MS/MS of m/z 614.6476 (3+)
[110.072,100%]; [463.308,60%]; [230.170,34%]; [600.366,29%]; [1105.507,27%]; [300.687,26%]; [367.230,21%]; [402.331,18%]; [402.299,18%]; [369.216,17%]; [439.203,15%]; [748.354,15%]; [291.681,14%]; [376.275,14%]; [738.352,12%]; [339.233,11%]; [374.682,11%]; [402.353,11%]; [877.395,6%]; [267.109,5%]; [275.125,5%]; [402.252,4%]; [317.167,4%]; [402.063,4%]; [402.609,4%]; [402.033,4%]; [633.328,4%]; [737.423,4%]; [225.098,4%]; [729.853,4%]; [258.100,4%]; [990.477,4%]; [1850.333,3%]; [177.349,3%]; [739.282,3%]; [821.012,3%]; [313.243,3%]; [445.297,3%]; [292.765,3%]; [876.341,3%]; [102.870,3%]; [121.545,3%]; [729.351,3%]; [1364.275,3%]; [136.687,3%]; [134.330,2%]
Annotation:
  376.275 y1
  463.308 y2
  600.366 y3
  300.687 y3++
  737.423 y4
  369.216 y4++
  738.352 y10++
  367.230 b1
  633.328 b3
  317.167 b3++
  748.354 b4
  374.682 b4++
  877.395 b5
  439.203 b5++
  990.477 b6
  1105.507 b7
  445.297 y2-H2O
  291.681 y3-H2O++
  729.351 y10-H2O++
  339.233 a1
  225.098 int HS
  267.109 int HE
  275.125 int HH
  110.072 immonium H
  230.170 tag ion
  729.853 y10-H2O++ M+1
Likeliest peptide: [+229.1629]-HHEDEIDHHSK[+229.1629]
Est. probability: 99%
Alternative assignments: none close
Modified residues: a TMT 6/10/11-plex tag on the N-terminus and a TMT 6/10/11-plex tag on K11 | Formula: C73[13C]8H122N22[15N]2O25 | Calculated monoisotopic mass: 1840.9222 Da | Precursor error: -0.7 ppm | Intensity explained: 82% | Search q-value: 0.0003

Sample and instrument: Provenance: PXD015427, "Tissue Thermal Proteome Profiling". organism=Rattus norvegicus. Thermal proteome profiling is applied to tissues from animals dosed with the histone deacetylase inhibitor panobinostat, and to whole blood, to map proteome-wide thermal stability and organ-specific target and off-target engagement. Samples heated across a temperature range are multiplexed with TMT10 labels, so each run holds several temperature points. Protease used: trypsin. The fragmentation method was HCD, and the measurements were made on Q Exactive.